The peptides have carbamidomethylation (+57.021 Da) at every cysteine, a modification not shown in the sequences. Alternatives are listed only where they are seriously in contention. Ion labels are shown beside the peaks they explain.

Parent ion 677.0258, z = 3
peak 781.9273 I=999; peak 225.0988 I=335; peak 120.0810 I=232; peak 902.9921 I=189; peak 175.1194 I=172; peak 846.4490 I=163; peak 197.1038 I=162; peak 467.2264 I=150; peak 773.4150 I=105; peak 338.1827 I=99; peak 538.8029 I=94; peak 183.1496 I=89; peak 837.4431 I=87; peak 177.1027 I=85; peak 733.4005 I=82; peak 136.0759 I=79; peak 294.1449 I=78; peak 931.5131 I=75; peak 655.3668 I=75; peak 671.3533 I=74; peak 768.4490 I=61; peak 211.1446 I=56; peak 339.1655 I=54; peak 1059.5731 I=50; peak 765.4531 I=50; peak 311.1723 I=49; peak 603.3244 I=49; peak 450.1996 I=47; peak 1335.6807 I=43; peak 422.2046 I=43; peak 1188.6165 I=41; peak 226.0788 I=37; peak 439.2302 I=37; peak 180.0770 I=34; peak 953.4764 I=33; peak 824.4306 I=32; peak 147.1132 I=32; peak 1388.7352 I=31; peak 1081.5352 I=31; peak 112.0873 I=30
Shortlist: none found

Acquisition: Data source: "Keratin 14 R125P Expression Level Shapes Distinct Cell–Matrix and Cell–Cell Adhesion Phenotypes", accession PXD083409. Organism: Homo sapiens. Sample conditions: material: integrin adhesion complexes from keratinocytes; time: 72 h culture; extract: DTBP-crosslinked integrin adhesion complex isolation, in-gel trypsin digestion. Protease for the digest: trypsin. The peptides were measured on Q Exactive HF.